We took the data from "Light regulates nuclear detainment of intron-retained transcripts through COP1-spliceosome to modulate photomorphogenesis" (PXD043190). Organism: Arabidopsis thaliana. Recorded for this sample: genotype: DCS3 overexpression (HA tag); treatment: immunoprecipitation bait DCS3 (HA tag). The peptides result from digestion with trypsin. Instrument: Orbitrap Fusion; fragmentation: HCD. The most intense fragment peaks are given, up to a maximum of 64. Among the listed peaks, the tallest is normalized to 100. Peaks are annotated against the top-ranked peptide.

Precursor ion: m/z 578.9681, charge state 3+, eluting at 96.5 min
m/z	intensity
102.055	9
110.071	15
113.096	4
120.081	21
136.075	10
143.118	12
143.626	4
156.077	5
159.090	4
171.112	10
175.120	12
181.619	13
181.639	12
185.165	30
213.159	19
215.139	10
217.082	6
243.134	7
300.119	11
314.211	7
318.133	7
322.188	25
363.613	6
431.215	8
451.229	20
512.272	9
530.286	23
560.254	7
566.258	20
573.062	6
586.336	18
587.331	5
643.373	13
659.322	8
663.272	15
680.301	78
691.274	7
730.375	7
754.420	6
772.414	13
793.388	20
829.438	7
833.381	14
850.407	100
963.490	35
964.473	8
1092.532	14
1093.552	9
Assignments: y1 +R = 175.120, y2 +F = 322.188, y3 +E = 451.229, y4 +D = 566.258, y5 +N = 680.301, y6 +L = 793.388, y7 +G = 850.407, y8 +L = 963.490, y9 +E = 1092.532, b2 +IV = 213.159, b3 +T = 314.211, b5 +SE = 530.286, b6 +I = 643.373, b7 +E = 772.414, y5-NH3 = 663.272, y7-NH3 = 833.381, y11-NH3^2 = 659.322, b5-H2O = 512.272, a2 = 185.165, int(LG-CO) = 143.118, int(LG) = 171.112, int(EI-CO) = 215.139, int(SE) = 217.082, int(EI) = 243.134, int(TSE-H2O) = 300.119, int(TSE) = 318.133, int(TSEI) = 431.215, immonium E = 102.055, immonium F = 120.081
Proposed peptide: IVTSEIELGLNDEFR
Match confidence: high, 99%
Other possibilities: -
Modified residues: none
Elemental formula: C76H123N19O27
Mass error: -0.6 ppm
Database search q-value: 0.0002
Observed mass: 1733.882 Da
Residues whose order the peaks leave open: I1-V2, S4-E5